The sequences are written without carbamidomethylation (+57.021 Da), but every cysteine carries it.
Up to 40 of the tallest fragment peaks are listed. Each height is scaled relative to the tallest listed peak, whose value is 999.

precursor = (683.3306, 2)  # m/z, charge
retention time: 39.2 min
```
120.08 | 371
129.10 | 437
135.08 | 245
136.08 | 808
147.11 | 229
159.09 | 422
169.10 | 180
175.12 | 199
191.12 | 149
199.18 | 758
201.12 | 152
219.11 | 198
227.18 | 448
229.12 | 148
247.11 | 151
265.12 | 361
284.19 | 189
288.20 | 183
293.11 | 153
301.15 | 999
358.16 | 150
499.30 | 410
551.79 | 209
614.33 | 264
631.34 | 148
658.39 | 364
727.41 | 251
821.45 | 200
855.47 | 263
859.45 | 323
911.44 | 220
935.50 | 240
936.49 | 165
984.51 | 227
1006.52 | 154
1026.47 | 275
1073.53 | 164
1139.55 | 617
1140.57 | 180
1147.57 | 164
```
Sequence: EYDVDLEANLGK - 0.90
Mods: none | Molecular formula: C59H92N14O23 | Calculated mass: 1364.6460 Da | Precursor error: +0.5 ppm | Bond coverage: 4 of 11 | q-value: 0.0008 | Precursor neutral mass: 1364.647 Da
Assigned peaks: 129.10 y1-H2O, 136.08 immonium Y, 147.11 y1, 265.12 a2, 293.11 b2, 358.16 int(DLE), 631.34 y6, 859.45 y8

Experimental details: Digestion of the proteins employed trypsin. The data were collected using HCD fragmentation.